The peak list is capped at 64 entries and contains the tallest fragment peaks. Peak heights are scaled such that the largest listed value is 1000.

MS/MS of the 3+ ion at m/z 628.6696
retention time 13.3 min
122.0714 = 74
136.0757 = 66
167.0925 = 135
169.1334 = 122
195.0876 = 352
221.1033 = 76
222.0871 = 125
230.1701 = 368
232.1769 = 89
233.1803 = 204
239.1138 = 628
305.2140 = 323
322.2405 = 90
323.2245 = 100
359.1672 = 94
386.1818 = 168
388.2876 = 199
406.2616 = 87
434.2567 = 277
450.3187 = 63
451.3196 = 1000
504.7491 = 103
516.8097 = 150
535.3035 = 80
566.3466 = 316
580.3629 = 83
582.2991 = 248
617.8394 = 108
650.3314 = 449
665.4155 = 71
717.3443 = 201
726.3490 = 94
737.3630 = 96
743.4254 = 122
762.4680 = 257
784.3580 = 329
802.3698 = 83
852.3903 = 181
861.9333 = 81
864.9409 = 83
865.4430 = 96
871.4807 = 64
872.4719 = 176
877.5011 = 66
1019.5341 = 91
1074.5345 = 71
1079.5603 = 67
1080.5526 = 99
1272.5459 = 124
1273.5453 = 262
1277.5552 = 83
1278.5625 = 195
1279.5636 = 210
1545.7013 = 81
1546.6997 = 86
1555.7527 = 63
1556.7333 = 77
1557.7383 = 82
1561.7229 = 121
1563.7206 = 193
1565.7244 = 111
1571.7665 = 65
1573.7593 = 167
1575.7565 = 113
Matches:
1. (+304.21)-ETDSDRNPVDK(+304.21) - almost certain
PTMs: a TMTpro tag on the N-terminus and a TMTpro tag on K11
Monoisotopic mass: 1882.9882 Da
Precursor error: -0.6 ppm
Cleavages seen: 10 of 10
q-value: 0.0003
Species: Rattus norvegicus
Measured neutral mass: 1882.987 Da
Order taken from the database: none
Annotation: {"y1": 451.3196, "b3": 650.3314, "whole tag": 305.2140, "y2": 566.3466, "b1": 434.2567, "y4": 762.4680, "b10++": 717.3443, "b5": 852.3903, "y6++": 516.8097, "y8++": 617.8394, "b6++": 504.7491, "b4": 737.3630, "internal SDR": 359.1672, "a1": 406.2616, "b2": 535.3035, "y3": 665.4155}

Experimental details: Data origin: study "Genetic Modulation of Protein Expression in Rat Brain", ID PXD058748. Sample origin: Rattus norvegicus. Experimental condition: material: whole brain. The sample was digested using trypsin. The peptide ions were fragmented by HCD; the mass spectrometer was Orbitrap Fusion.